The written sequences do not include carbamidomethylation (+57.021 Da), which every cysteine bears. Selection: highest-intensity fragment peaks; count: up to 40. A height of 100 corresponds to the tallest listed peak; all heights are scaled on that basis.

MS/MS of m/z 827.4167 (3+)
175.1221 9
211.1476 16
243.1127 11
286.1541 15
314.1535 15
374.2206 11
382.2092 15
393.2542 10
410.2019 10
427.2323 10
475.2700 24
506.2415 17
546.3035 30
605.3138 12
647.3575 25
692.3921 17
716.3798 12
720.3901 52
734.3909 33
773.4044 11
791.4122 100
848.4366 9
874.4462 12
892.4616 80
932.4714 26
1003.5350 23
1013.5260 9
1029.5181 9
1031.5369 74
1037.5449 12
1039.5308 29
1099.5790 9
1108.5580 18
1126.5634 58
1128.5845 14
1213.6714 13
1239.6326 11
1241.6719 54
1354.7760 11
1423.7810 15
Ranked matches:
* AGNALVGHPDVPLISFTGSTATAQR [0.99]
PTMs: none | Calculated monoisotopic mass: 2479.2819 Da | Matched intensity: 88% | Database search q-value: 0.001 | Protein: 2-aminomuconic semialdehyde dehydrogenase (ALDH8A1, A0A671W9X5) | Location: 215-239 | Observed mass: 2479.228 Da | Order not shown by the fragments: A1-N3, V6-H8, P9-D10, A23-Q24
Fragment ions: y8 791.4122; y9 892.4616; b11 1031.5369; y11 1126.5634; b13 1241.6719; b8 720.3901; y7 734.3909; y5 546.3035; y10 1039.5308; b10 932.4714; y6 647.3575; y4 475.2700; b21++ 1003.5350; y11-H2O 1108.5580; a8 692.3921; int(PL) 211.1476; y2-NH3 286.1541; b15-H2O 1423.7810; b4 314.1535; b12 1128.5845; a13 1213.6714; y9-H2O 874.4462; y7-H2O 716.3798; b3 243.1127; y8-H2O 773.4044; b14 1354.7760; y3 374.2206; b5 427.2323; b11-H2O 1013.5260; y1 175.1221

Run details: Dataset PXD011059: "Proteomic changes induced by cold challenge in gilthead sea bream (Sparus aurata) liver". Biological source: Sparus aurata. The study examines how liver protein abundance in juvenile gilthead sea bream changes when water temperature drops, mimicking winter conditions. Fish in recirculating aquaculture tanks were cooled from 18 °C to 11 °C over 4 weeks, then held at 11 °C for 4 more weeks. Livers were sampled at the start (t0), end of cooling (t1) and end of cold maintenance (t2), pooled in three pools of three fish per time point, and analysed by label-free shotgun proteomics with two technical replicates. The peptides come from proteins digested with trypsin. The measurements were made on Q-Tof Ultima.